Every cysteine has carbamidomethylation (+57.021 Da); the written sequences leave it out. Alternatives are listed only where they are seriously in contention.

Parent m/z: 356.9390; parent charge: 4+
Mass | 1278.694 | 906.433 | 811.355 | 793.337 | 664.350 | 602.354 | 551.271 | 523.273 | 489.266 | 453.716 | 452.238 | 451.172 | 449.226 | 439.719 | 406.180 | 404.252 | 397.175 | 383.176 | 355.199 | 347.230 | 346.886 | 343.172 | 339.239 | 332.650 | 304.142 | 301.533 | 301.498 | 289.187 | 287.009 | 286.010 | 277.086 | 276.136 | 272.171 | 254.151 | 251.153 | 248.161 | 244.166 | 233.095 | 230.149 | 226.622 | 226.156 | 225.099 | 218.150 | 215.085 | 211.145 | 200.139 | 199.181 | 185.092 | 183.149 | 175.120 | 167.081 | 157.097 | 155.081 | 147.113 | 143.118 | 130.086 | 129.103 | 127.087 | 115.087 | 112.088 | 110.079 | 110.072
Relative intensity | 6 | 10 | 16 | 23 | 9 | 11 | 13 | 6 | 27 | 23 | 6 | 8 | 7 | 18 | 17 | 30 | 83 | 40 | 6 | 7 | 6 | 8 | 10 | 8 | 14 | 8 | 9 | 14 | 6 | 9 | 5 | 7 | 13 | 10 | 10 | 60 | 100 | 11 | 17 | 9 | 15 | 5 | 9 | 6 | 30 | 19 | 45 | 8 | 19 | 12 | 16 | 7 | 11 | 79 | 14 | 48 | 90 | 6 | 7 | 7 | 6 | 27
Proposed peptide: EMAHRGELPGVTK
Confidence: high
Formula: C60H101N19O19S
Precursor mass error: +1.9 ppm
Share of listed intensity explained: 58%
Bond coverage: 6 of 12
Protein match: Small ribosomal subunit protein uS14 (rpsZ, A0ABY6ICG1)
Protein positions: 46-58
Precursor neutral mass: 1423.727 Da
Identified fragments:
y(1)	147.113
y(2)	248.161
y(3)	347.230
y(4)	404.252
y(5)^2	251.153
b(7)	811.355
b(7)^2	406.180
y(1)-H2O	129.103
y(1)-NH3	130.086
y(2)-H2O	230.149
b(4)-H2O	451.172
b(5)-H2O^2	304.142
b(6)-H2O^2	332.650
b(7)-H2O	793.337
b(7)-H2O^2	397.175
b(8)-H2O	906.433
b(8)-H2O^2	453.716
a(2)	233.095
int(PG-CO)	127.087
int(PG)	155.081
int(GV)	157.097
int(LP-CO)	183.149
int(LP)	211.145
int(PGV)	254.151
int(RGE)	343.172
int(PGVT)	355.199
imm(H)	110.072
imm(R-NH3)	112.088

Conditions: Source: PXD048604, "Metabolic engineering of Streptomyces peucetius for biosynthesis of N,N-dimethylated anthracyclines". In terms of species, the sample is from Streptomyces peucetius subsp. caesius. The enzyme used for digestion was trypsin. The peptide ions were fragmented by HCD; the mass spectrometer was Q Exactive HF.